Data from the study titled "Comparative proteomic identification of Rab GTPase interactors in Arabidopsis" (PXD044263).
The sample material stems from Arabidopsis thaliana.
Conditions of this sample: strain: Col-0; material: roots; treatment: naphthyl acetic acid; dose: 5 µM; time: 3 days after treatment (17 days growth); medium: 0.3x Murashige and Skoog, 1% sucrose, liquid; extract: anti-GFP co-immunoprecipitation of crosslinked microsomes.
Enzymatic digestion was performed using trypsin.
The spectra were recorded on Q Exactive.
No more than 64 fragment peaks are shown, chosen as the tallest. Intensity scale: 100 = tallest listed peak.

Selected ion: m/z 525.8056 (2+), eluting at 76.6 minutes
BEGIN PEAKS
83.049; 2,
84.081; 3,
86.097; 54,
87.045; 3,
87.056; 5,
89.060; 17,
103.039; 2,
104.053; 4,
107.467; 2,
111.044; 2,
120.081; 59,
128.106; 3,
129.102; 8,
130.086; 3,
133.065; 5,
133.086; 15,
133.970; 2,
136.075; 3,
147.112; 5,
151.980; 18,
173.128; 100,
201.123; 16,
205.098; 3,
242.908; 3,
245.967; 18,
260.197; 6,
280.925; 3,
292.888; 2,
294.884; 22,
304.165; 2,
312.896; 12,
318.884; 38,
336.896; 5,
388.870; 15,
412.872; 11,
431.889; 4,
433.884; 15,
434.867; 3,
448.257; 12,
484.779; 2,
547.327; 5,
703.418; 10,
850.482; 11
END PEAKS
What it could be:
- SIFGVVGMLK 99%
PTMs: none
Precursor error: +2.2 ppm
Explained intensity: 57%
Precursor neutral mass: 1049.597 Da
Residues whose order the peaks leave open: S1-I2, G4-V5, G7-M8
Fragment matches: 173.13: a2; 120.08: imm F; 86.10: imm L/I; 201.12: b2; 448.26: y4; 850.48: y8; 703.42: y7; 129.10: y1-H2O; 260.20: y2; 547.33: y5; 147.11: y1; 104.05: imm M; 130.09: y1-NH3; 84.08: imm K-NH3; 205.10: internal FG; 304.17: internal FGV